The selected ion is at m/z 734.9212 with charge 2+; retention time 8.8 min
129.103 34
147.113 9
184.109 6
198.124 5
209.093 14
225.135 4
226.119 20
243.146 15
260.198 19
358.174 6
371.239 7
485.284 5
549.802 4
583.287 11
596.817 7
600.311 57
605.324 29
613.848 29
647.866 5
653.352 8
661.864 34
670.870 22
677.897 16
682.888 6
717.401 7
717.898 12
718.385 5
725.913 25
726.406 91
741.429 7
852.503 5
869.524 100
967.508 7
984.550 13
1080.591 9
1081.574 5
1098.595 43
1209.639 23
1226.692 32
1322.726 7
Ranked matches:
1. NKKNDPNRIELK, near certain
PTMs: none
Calculated monoisotopic mass: 1467.8158 Da
Matched intensity: 87%
Bonds covered: 9 of 11
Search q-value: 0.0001
Matched peaks: 869.524 = y7, 726.406 = p-NH3²⁺, 600.311 = b5, 1098.595 = y9, 661.864 = b11²⁺, 129.103 = y1-H2O, 1226.692 = y10, 605.324 = b10²⁺, 613.848 = y10²⁺, 725.913 = p-H2O²⁺, 1209.639 = b10, 226.119 = b2-NH3, 260.198 = y2, 677.897 = y11²⁺, 243.146 = b2, 984.550 = y8, 583.287 = b5-NH3, 147.113 = y1, 1080.591 = b9, 653.352 = b11-NH3²⁺, 967.508 = b8, 1322.726 = b11, 371.239 = b3, 358.174 = int KND, 485.284 = b4, 1081.574 = y9-NH3, 852.503 = y7-NH3, 225.135 = b2-H2O, 549.802 = y9²⁺

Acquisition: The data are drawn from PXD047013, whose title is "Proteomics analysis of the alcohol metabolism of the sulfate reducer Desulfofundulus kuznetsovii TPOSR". The sample was sourced from Desulfofundulus sp. TPOSR. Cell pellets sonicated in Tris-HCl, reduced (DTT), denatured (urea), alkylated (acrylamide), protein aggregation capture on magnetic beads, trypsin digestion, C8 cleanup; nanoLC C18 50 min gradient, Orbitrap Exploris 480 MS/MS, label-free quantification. Recorded for this sample: strain: TPOSR (DSM 110707); genome: GCF_011393055.1; material: cells; treatment: lactate (20 mM) as electron donor; time: mid-exponential phase. The enzyme used for digestion was trypsin. Mass spectrometer: Orbitrap Exploris 480. Fragmentation method: HCD.